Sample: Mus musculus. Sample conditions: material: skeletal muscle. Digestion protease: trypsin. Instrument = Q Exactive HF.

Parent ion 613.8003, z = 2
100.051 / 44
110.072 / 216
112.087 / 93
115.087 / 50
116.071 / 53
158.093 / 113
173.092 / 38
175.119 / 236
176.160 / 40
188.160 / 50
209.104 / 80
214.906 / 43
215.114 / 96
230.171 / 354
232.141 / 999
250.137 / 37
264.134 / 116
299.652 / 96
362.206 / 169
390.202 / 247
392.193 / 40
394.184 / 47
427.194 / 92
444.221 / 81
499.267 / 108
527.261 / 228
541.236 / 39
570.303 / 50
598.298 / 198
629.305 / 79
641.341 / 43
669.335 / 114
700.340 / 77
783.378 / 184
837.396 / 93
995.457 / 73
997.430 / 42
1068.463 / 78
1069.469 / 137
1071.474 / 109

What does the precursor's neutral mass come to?
Taking the proton mass 1.00728 off the m/z and then multiplying by 2 gives 1225.586 Da.

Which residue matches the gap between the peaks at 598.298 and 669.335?
A difference of 71.037 is observed; it matches alanine (A), residue mass 71.037.

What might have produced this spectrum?
[TMT6plex]-C[Carbamidomethyl]HAANPN[Deamidated]GR
Confidence: 99%

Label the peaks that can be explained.
110.072 = Imm-H; 112.087 = Imm-R-NH3; 158.093 = y1-NH3; 175.119 = y1; 209.104 = internal-HA; 215.114 = y2-NH3; 230.171 = cleaved tag; 232.141 = y2; 362.206 = a1; 390.202 = b1; 392.193 = b5++; 394.184 = internal-HAAN; 427.194 = y4-NH3; 444.221 = y4; 499.267 = a2; 527.261 = b2; 541.236 = y5-NH3; 570.303 = a3; 598.298 = b3; 629.305 = y6; 641.341 = a4; 669.335 = b4; 700.340 = y7; 783.378 = b5; 837.396 = y8; 995.457 = b7

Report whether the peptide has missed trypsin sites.
Missed cleavages: none.

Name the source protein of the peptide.
Fibrinogen beta chain (Fgb, Q8K0E8), residues 427 to 435.

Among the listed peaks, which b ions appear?
b1, b2, b3, b4, b5 and b7.

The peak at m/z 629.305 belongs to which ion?
What appears at m/z 629.305 is y6, namely the last 6 residues (ANPNGR), charge 1+.